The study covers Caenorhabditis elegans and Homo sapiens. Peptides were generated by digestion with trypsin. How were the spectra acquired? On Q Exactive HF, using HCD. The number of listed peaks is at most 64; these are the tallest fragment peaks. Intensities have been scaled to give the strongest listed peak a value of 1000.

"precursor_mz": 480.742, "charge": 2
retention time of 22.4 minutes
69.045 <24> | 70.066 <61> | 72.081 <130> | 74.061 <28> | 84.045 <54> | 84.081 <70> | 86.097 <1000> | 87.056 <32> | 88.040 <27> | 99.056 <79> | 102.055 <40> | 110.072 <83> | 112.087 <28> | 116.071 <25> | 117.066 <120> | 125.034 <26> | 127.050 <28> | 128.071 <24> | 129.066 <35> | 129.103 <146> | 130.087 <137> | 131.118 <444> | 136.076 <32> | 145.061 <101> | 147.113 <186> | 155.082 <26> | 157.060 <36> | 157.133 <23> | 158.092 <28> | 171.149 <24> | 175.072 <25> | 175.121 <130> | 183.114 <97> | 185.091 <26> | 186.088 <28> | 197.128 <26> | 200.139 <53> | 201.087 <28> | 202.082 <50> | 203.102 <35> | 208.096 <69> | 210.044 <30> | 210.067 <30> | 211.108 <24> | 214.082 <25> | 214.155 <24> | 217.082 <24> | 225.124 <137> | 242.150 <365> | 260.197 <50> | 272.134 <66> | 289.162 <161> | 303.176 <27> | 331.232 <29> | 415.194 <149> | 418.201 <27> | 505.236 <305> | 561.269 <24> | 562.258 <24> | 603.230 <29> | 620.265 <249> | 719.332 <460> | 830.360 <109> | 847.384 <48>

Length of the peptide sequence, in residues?
8 residues in total.

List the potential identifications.
LQVDSENR (almost certain)

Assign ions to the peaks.
86.097,imm L/I
719.332,y(6)
242.150,b(2)
505.236,y(4)
620.265,y(5)
289.162,y(2)
415.194,y(7)-H2O²⁺
225.124,b(2)-NH3
72.081,imm V
175.121,y(1)
830.360,y(7)-NH3
272.134,y(2)-NH3
84.045,imm E-H2O
847.384,y(7)
102.055,imm E
87.056,imm N
158.092,y(1)-NH3
112.087,imm R-NH3
88.040,imm D
418.201,y(3)
214.155,a(2)
217.082,internal SE

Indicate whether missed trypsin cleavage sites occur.
None present.

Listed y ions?
y1, y2, y3, y4, y5, y6 and y7.